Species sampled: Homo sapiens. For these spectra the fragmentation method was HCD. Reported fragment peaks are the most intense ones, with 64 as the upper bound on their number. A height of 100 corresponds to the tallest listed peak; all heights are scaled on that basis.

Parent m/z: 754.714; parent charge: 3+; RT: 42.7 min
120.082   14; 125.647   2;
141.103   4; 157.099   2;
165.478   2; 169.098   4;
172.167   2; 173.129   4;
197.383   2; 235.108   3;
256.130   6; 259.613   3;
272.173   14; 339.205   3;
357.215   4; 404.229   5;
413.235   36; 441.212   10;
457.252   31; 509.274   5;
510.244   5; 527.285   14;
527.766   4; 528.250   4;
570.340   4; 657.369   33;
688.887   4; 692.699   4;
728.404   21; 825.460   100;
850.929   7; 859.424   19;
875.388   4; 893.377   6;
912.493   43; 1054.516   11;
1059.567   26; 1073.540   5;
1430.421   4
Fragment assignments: 272.173 [y2], 457.252 [y4], 570.340 [y5], 657.369 [y6], 728.404 [y7], 825.460 [y8], 413.235 [y8++], 912.493 [y9], 1059.567 [y10], 859.424 [y17++], 157.099 [b2], 357.215 [b4], 404.229 [y8-H2O++], 339.205 [b4-H2O], 527.285 [b6-H2O], 1054.516 [b12-H2O], 141.103 [int(PA-CO)], 169.098 [int(PA)], 235.108 [int(FS)], 256.130 [int(TPG)], 441.212 [int(PGTGQ)], 120.082 [F immonium]
Putative IDs:
1) VGVTSTPGTGQSMFSPASIGQPR (prob. 0.99)
Chemical formula: C96H156N28O33S | Protein match: Nucleoporin NUP35 (NUP35, Q8NFH5) | Species: Homo sapiens | Residues the ladder does not order: V1-G2, V3-T4, S5-T6, P7-M13, G20-Q21, P22-R23